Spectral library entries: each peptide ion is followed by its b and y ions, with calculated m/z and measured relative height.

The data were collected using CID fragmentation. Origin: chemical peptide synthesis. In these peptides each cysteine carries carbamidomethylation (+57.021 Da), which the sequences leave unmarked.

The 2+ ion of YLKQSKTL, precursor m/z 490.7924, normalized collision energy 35
233.150 (24) <y2>
277.155 (27) <b2>
288.671 (1) <y5^2>
310.674 (1) <b5^2>
352.719 (29) <y6^2>
361.245 (6) <y3>
374.721 (14) <b6^2>
405.250 (6) <b3>
409.261 (21) <y7^2>
425.245 (100) <b7^2>
448.277 (14) <y4>
533.308 (14) <b4>
576.335 (23) <y5>
620.340 (9) <b5>
704.430 (76) <y6>
748.435 (60) <b6>
817.514 (4) <y7>
849.483 (1) <b7>

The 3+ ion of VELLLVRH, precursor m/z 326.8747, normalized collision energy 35
156.077 (8) <y1>
206.127 (2) <y3^2>
229.118 (27) <b2>
262.669 (3) <y4^2>
312.178 (4) <y2>
319.211 (6) <y5^2>
375.753 (100) <y6^2>
411.246 (8) <y3>
412.274 (4) <b7^2>
440.274 (60) <y7^2>
455.286 (2) <b4>
524.330 (9) <y4>
637.414 (2) <y5>

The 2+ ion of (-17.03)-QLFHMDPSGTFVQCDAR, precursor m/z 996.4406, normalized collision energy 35
470.205 (4) <b8^2>
509.251 (21) <b4>
521.214 (3) <y4>
640.291 (9) <b5>
649.272 (6) <y5>
748.341 (4) <y6>
755.318 (73) <b6>
810.848 (13) <y14^2>
852.371 (1) <b7>
884.383 (5) <y15^2>
895.409 (6) <y7>
939.403 (3) <b8>
1053.478 (7) <y9>
1097.472 (1) <b10>
1140.510 (3) <y10>
1237.563 (100) <y11>
1244.541 (3) <b11>
1343.609 (6) <b12>
1352.590 (23) <y12>
1471.667 (4) <b13>
1483.630 (10) <y13>
1746.725 (7) <b15>
1817.762 (1) <b16>

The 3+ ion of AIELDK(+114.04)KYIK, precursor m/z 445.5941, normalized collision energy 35
185.128 (5) <b2>
427.255 (1) <b4>
454.764 (1) <y6^2>
511.306 (5) <y7^2>
575.827 (100) <y8^2>
632.369 (2) <y9^2>

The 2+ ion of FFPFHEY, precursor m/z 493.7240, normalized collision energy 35
182.081 (21) <y1>
295.144 (44) <b2>
311.124 (17) <y2>
346.656 (24) <y5^2>
392.197 (1) <b3>
403.187 (14) <b6^2>
420.190 (3) <y6^2>
448.183 (3) <y3>
595.251 (1) <y4>
676.324 (3) <b5>
692.304 (100) <y5>
805.367 (20) <b6>
839.372 (1) <y6>

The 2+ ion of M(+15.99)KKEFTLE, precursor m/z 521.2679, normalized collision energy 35
148.060 (2) <y1>
261.145 (23) <y2>
276.138 (8) <b2>
340.675 (2) <b5^2>
362.192 (3) <y3>
383.703 (3) <y6^2>
391.199 (4) <b6^2>
404.233 (5) <b3>
447.741 (100) <b7^2>
509.261 (7) <y4>
533.275 (6) <b4>
638.303 (3) <y5>
680.344 (23) <b5>
766.398 (20) <y6>
781.391 (25) <b6>
894.493 (19) <y7>

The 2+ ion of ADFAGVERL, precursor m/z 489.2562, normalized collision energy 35
187.071 (5) <b2>
287.171 (5) <y5^2>
288.203 (15) <y2>
334.140 (23) <b3>
396.224 (38) <y7^2>
405.177 (36) <b4>
417.246 (38) <y3>
423.709 (100) <b8^2>
453.738 (5) <y8^2>
462.198 (21) <b5>
516.314 (13) <y4>
561.267 (21) <b6>
573.336 (82) <y5>
644.373 (23) <y6>
690.309 (10) <b7>
791.441 (10) <y7>
846.410 (15) <b8>

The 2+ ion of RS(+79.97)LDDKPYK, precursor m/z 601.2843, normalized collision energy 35
407.229 (1) <y3>
535.324 (4) <y4>
552.218 (100) <b4>
650.351 (1) <y5>
667.245 (2) <b5>

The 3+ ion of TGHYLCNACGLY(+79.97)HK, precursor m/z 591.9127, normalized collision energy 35
284.172 (2) <y2>
296.135 (6) <b3>
320.646 (2) <y4^2>
349.157 (7) <y5^2>
366.660 (3) <b6^2>
423.682 (2) <b7^2>
429.172 (12) <y6^2>
459.199 (17) <b4>
464.691 (8) <y7^2>
521.712 (8) <y8^2>
527.201 (19) <y3>
539.216 (100) <b9^2>
567.726 (7) <b10^2>
572.283 (4) <b5>
601.728 (3) <y9^2>
640.285 (4) <y4>
658.270 (18) <y10^2>
697.307 (24) <y5>
732.313 (5) <b6>
739.801 (42) <y11^2>
745.783 (2) <b12^2>
808.331 (6) <y12^2>
814.313 (4) <b13^2>
846.356 (4) <b7>
857.338 (6) <y6>
917.393 (9) <b8>
928.375 (3) <y7>
1077.424 (2) <b9>
1134.446 (1) <b10>

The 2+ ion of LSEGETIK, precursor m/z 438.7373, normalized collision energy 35
147.113 (2) <y1>
201.123 (27) <b2>
330.166 (4) <b3>
361.245 (3) <y3>
382.195 (2) <y7^2>
490.287 (2) <y4>
547.309 (26) <y5>
676.351 (100) <y6>
730.362 (2) <b7>
763.383 (39) <y7>

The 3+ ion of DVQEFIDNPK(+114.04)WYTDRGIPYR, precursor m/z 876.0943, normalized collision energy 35
343.161 (13) <b3>
381.224 (12) <y6^2>
435.235 (10) <y3>
438.738 (3) <y7^2>
472.204 (29) <b4>
489.262 (7) <y8^2>
570.793 (19) <y9^2>
605.341 (6) <y5>
619.272 (32) <b5>
663.833 (15) <y10^2>
732.356 (23) <b6>
761.442 (19) <y6>
784.902 (5) <y11^2>
825.383 (2) <b12^2>
833.428 (69) <y12^2>
847.383 (11) <b7>
890.450 (100) <y13^2>
933.421 (1) <b14^2>
947.963 (97) <y14^2>
961.426 (6) <b8>
1004.505 (94) <y15^2>
1011.471 (1) <b15^2>
1078.040 (2) <y16^2>
1096.524 (2) <b17^2>
1140.580 (1) <y9>
1142.561 (61) <y17^2>
1145.050 (5) <b18^2>
1206.590 (54) <y18^2>
1226.582 (1) <b19^2>
1300.617 (2) <b10>
1486.696 (2) <b11>
1865.834 (1) <b14>